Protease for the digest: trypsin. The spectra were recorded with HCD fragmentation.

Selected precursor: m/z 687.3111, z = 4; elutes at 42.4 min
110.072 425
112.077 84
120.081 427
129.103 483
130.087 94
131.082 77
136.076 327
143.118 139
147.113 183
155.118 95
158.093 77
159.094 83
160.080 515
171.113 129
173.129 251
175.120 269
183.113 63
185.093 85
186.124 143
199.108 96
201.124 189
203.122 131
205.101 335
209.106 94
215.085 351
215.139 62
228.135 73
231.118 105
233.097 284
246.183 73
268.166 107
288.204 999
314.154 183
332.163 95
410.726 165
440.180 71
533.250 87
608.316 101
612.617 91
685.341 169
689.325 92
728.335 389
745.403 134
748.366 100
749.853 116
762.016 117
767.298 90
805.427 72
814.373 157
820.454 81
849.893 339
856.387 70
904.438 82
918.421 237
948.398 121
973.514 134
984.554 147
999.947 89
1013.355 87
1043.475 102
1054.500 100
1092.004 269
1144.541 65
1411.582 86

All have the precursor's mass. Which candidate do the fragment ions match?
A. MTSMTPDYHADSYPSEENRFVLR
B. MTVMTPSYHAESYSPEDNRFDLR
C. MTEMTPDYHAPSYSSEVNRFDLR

MTVMTPSYHAESYSPEDNRFDLR, labeled B. Match counts for b and y ions: 3 for A, 15 for B and 5 for C.

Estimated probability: 0.99
Annotation: 110.072: H immonium, 120.081: F immonium, 136.076: Y immonium, 158.093: y1-NH3, 171.113: TP-CO internal, 173.129: TV-CO internal, 175.120: y1, 183.113: TV-H2O internal, 185.093: PS internal, 199.108: TP internal, 201.124: TV internal, 203.122: VM-CO internal, 205.101: a2, 209.106: HA internal, 215.085: b2-H2O, 231.118: VM internal, 233.097: b2, 288.204: y2, 314.154: b3-H2O, 332.163: b3, 410.726: y6 2+, 533.250: DNRF internal, 612.617: y15 3+, 728.335: y18 3+, 749.853: y12 2+, 762.016: y19 3+, 814.373: y13 2+, 849.893: y14 2+, 918.421: y15 2+, 999.947: y16 2+, 1043.475: y17 2+, 1092.004: y18 2+, 1144.541: y9-NH3